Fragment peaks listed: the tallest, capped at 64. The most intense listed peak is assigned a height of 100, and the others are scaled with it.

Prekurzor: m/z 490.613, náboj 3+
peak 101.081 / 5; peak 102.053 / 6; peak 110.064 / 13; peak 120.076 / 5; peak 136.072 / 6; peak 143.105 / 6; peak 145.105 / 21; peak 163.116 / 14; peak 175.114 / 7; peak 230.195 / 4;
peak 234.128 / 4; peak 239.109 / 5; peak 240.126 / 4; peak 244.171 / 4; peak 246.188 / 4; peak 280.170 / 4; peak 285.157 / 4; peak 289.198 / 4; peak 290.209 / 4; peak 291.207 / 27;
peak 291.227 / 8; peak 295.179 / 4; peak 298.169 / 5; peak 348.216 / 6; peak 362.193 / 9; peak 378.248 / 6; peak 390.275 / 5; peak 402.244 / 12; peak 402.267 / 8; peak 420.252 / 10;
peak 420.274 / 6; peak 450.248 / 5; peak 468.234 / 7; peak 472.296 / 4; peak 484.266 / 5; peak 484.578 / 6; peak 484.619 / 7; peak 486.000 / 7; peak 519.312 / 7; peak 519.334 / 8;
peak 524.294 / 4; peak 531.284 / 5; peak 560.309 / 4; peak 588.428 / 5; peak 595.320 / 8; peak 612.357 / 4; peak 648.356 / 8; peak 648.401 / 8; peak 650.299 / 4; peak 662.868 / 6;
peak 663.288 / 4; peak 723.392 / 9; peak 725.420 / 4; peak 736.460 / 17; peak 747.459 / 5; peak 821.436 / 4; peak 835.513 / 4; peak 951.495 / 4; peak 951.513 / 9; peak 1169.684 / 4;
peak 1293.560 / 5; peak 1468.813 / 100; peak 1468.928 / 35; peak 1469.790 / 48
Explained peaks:
- y2, 420.252
- y3, 519.334
- y4, 648.356
- b3, 524.294
- b4 2+, 298.169
- b5, 723.392
- b5 2+, 362.193
- b7, 951.495
- y2-H2O, 402.244
- a1, 230.195
- imm E, 102.053
Proposed sequence: [+144.1021]-LHEAQVEVEK[+144.1021] 90%
Mods: an iTRAQ 4-plex tag on the N-terminus and an iTRAQ 4-plex tag on K10
Elemental formula: C59[13C]6H108N16[15N]2O20
Monoisotopic mass: 1468.8129 Da
Backbone bonds with an ion: 6 of 9
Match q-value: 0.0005
Precursor neutral mass: 1468.817 Da

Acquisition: The sample under study is from Arabidopsis thaliana. The sample: material: root; fraction: SCX fraction 48. The digesting enzyme was trypsin. For these measurements the instrument was TripleTOF 5600.